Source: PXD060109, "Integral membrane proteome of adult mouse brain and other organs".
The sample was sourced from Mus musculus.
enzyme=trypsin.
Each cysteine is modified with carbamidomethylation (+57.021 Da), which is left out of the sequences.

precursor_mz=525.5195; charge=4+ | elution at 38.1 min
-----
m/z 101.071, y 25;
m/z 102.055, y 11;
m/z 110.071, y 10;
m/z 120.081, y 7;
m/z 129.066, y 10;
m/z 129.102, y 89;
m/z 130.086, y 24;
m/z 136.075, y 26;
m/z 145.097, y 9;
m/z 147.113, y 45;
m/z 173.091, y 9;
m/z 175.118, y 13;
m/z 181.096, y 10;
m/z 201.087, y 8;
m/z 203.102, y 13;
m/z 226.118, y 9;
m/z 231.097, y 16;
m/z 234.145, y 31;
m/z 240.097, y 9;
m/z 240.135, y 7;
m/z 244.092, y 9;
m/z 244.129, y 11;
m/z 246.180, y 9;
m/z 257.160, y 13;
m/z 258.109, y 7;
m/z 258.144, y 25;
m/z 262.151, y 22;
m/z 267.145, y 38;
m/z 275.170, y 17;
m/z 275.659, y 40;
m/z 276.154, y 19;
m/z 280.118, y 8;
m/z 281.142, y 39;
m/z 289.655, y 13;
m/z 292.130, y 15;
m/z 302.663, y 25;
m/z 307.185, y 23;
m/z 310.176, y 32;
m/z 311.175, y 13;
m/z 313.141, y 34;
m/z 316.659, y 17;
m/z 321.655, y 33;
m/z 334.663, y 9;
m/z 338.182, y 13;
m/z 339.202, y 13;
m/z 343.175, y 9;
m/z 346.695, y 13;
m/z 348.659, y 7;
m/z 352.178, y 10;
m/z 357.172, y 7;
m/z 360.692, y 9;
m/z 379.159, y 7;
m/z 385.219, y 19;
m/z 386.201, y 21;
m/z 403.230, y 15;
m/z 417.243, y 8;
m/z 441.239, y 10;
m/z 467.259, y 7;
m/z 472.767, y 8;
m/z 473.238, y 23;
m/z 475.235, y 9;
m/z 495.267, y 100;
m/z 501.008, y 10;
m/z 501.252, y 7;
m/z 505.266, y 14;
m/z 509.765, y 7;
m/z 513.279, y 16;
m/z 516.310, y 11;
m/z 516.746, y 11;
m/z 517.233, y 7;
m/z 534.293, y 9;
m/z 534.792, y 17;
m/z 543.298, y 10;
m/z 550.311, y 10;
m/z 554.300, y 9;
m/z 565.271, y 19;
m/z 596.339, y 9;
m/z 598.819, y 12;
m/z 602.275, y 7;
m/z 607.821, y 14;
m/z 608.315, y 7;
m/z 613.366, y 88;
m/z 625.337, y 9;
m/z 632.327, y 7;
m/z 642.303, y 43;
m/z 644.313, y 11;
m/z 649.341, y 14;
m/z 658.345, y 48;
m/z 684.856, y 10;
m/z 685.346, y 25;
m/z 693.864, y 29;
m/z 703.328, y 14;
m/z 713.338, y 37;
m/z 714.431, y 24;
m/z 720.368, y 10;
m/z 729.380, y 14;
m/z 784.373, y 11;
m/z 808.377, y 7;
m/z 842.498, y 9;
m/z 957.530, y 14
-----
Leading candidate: IRD(-h2o)QM(ox)AATEQDKTPLQQK, probable
Formula: C87H147N27O31S
Monoisotopic mass: 2098.0477 Da
Precursor mass error: +0.6 ppm
Explained intensity: 58%
Cleavages seen: 13 of 17
Source protein: Sarcoplasmic/endoplasmic reticulum calcium ATPase 1 (Atp2a1, Q8R429)
Position in protein: 235-252
Measured neutral mass: 2098.049 Da
Order not fixed by the main ion series: I1-Q4, K12-T13
Assignments: 101.071 immonium Q, 102.055 immonium E, 129.102 y1-H2O, 130.086 y1-NH3, 145.097 int AT-CO, 147.113 y1, 173.091 int AT, 203.102 int TE-CO, 231.097 int TE, 240.097 int EQ-H2O, 244.092 int QD, 244.129 int DK, 257.160 y2-H2O, 258.109 int EQ, 258.144 y2-NH3, 275.170 y2, 307.185 y5²⁺, 313.141 b5-NH3²⁺, 321.655 b5²⁺, 339.202 int PLQ, 348.659 b6-NH3²⁺, 357.172 b6²⁺, 385.219 y3-H2O, 386.201 y3-NH3, 403.230 y3, 467.259 int PLQQ, 495.267 b4, 516.310 y4, 534.293 y9-H2O²⁺, 534.792 y9-NH3²⁺, 543.298 y9²⁺, 596.339 y5-NH3, 598.819 y10-H2O²⁺, 607.821 y10²⁺, 613.366 y5, 642.303 b5, 649.341 y11-H2O²⁺, 658.345 y11²⁺, 684.856 y12-H2O²⁺, 685.346 y12-NH3²⁺, 693.864 y12²⁺, 713.338 b6, 720.368 y13-H2O²⁺, 729.380 y13²⁺, 784.373 b7, 842.498 y7, 957.530 y8